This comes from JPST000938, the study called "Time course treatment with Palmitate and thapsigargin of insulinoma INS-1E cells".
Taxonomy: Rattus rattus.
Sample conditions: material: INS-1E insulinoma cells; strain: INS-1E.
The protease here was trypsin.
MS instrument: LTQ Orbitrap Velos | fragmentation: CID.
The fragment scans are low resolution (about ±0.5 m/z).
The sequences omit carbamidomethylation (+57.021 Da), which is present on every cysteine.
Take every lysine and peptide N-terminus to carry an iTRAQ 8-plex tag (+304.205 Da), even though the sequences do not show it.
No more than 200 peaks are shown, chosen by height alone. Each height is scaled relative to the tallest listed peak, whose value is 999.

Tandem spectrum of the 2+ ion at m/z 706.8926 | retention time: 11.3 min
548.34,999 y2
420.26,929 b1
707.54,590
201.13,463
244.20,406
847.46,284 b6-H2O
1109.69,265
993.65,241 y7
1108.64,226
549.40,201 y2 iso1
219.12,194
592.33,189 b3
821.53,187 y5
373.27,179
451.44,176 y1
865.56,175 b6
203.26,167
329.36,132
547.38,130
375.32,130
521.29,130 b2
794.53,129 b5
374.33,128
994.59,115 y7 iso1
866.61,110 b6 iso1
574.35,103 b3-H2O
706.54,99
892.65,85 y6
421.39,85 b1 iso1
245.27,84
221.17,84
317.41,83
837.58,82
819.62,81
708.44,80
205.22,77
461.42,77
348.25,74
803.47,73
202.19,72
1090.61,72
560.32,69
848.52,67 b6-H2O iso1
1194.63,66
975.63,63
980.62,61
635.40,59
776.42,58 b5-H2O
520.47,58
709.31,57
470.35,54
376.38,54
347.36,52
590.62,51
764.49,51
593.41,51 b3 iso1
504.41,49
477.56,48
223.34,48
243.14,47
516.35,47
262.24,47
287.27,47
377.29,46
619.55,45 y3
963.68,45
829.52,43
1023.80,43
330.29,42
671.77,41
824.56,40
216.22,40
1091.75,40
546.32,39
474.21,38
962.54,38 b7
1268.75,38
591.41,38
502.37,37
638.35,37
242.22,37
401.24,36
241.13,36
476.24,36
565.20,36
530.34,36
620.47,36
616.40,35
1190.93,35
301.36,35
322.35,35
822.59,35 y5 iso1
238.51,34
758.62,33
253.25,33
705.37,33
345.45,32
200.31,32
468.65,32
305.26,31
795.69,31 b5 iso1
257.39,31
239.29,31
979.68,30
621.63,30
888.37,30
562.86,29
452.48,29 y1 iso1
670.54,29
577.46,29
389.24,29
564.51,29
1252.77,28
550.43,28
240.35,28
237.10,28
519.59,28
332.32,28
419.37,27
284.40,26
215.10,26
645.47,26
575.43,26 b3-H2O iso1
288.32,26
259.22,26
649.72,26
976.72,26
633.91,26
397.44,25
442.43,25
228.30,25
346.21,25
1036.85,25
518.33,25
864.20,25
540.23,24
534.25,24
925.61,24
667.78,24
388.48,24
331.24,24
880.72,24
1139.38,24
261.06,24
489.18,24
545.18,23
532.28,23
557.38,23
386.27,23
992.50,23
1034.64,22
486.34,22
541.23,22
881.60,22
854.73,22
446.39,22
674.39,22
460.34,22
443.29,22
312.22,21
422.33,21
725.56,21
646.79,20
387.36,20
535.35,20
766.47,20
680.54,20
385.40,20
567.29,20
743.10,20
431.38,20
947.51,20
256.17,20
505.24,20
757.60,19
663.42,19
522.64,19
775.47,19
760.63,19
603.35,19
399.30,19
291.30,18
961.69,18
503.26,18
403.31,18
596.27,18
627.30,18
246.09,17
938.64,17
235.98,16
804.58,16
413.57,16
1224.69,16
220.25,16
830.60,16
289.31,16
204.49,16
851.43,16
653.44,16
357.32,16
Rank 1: DTADSAPK
Assignment confidence: confident
Other possibilities: -
Mods: only the fixed ones
Elemental formula: C46[13C]14H101N15[15N]2O21
Calculated monoisotopic mass: 1411.7768 Da
Precursor error: -4.4 ppm
Matched intensity: 35%
Backbone bonds with an ion: 6 of 7
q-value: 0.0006